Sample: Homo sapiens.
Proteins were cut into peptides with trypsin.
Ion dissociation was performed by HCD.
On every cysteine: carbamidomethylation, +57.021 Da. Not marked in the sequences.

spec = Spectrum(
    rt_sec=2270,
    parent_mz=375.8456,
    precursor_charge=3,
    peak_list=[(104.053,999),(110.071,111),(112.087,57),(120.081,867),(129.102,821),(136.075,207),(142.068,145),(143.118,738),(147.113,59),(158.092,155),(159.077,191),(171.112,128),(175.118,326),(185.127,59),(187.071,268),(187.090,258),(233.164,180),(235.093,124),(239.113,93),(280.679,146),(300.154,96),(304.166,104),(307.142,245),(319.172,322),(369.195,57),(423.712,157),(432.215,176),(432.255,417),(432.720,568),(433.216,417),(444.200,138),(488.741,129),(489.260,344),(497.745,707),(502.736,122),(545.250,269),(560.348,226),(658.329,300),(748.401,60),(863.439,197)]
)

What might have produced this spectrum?
MMN[Deamidated]GMKLSGR (high)

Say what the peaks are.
{"imm(M)": 104.053, "imm(R-NH3)": 112.087, "y1-NH3": 158.092, "y1": 175.118, "a2": 235.093, "y5++": 280.679, "y3": 319.172, "y8-NH3++": 423.712, "y4": 432.255, "y9-H2O++": 488.741, "y9++": 497.745, "y5": 560.348, "y7": 748.401, "y8": 863.439}

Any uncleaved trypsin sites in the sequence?
1: after K6.